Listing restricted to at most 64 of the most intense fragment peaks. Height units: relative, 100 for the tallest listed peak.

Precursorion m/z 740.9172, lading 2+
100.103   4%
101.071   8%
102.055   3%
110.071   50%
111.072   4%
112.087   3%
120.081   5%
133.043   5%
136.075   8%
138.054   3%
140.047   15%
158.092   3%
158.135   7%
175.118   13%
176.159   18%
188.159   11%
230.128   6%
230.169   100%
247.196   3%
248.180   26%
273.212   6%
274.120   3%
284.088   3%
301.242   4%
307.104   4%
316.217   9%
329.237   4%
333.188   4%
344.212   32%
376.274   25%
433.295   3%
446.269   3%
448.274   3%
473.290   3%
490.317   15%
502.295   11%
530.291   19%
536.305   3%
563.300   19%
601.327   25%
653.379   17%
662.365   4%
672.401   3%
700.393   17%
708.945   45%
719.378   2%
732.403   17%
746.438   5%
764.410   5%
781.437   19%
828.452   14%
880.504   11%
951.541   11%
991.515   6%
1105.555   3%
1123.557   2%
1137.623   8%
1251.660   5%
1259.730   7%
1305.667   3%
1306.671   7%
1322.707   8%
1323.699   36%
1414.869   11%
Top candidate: (+229.16)-NWAVQYNK(+229.16) - very high
PTMs: a TMT 6/10/11-plex tag on the N-terminus and a TMT 6/10/11-plex tag on K8 | Elemental formula: C63[13C]8H107N15[15N]2O17 | Monoisotopic mass: 1479.8240 Da | Error: -2.8 ppm | Explained intensity: 51% | From protein: Protein YIF1 (NEMVEDRAFT_v1g99242, A7RZV4) | Location: 71-78 | Protein's organism: Nematostella vectensis | Precursor neutral mass: 1479.820 Da
Annotated peaks:
100.103   4% = n/a
101.071   8% = imm(Q)
102.055   3% = n/a
110.071   50% = n/a
111.072   4% = n/a
112.087   3% = n/a
120.081   5% = n/a
133.043   5% = n/a
136.075   8% = imm(Y)
138.054   3% = n/a
140.047   15% = n/a
158.092   3% = n/a
158.135   7% = n/a
175.118   13% = n/a
176.159   18% = n/a
188.159   11% = n/a
230.128   6% = n/a
230.169   100% = tag ion
247.196   3% = n/a
248.180   26% = n/a
273.212   6% = n/a
274.120   3% = n/a
284.088   3% = n/a
301.242   4% = n/a
307.104   4% = n/a
316.217   9% = a1
329.237   4% = n/a
333.188   4% = n/a
344.212   32% = b1
376.274   25% = y1
433.295   3% = n/a
446.269   3% = n/a
448.274   3% = n/a
473.290   3% = y2-17
490.317   15% = y2
502.295   11% = a2
530.291   19% = b2
536.305   3% = n/a
563.300   19% = n/a
601.327   25% = b3
653.379   17% = y3
662.365   4% = n/a
672.401   3% = a4
700.393   17% = b4
708.945   45% = n/a
719.378   2% = n/a
732.403   17% = p-17^2
746.438   5% = n/a
764.410   5% = y4-17
781.437   19% = y4
828.452   14% = b5
880.504   11% = y5
951.541   11% = y6
991.515   6% = b6
1105.555   3% = b7
1123.557   2% = n/a
1137.623   8% = y7
1251.660   5% = n/a
1259.730   7% = n/a
1305.667   3% = n/a
1306.671   7% = n/a
1322.707   8% = n/a
1323.699   36% = n/a
1414.869   11% = n/a

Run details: Source organism: Nematostella vectensis. Conditions of this sample: material: decellularized mesoglea (extracellular matrix). The protein sample was treated with trypsin for digestion. Acquisition was done on Q Exactive.